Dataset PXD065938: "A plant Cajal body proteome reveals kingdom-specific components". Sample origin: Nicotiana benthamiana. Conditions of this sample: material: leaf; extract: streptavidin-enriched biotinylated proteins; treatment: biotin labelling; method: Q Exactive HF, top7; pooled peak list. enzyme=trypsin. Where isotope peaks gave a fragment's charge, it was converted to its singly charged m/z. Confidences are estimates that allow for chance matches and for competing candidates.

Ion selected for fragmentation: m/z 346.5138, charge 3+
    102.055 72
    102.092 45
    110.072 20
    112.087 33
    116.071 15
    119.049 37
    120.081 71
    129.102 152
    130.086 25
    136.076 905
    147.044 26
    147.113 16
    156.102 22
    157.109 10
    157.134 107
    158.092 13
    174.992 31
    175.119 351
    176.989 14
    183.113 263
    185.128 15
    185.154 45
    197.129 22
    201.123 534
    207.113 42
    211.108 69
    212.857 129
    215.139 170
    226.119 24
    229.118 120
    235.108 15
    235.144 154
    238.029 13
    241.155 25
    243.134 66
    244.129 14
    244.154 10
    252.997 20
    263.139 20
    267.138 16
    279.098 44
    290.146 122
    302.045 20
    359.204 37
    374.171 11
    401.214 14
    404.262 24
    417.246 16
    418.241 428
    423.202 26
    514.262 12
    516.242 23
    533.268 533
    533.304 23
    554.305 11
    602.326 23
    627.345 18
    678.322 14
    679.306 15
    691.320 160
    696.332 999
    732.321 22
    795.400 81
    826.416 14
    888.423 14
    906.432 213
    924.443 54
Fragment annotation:
y1 175.12
y2 290.15
y3 418.24
y4 533.27
y4^2+ 267.14
y5 696.33
y6 795.40
y7 924.44
b2 243.13
y1-H2O 157.11
y1-NH3 158.09
y3-NH3 401.21
y4-NH3 516.24
y5-H2O 678.32
y5-NH3 679.31
y7-H2O 906.43
b7-H2O^2+ 423.20
a2 215.14
EV-CO internal 201.12
EV-H2O internal 211.11
EV internal 229.12
VY-CO internal 235.14
DK internal 244.13
VY internal 263.14
YD internal 279.10
imm(E) 102.06
imm(R-NH3) 112.09
imm(Y) 136.08
Leading candidate: IEVYDKDR
P(correct): 99%
Other possibilities: nothing close
Modifications: none; Calculated mass: 1036.5189 Da; Share of listed intensity explained: 76%; Measured neutral mass: 1036.520 Da; Order not fixed by the main ion series: none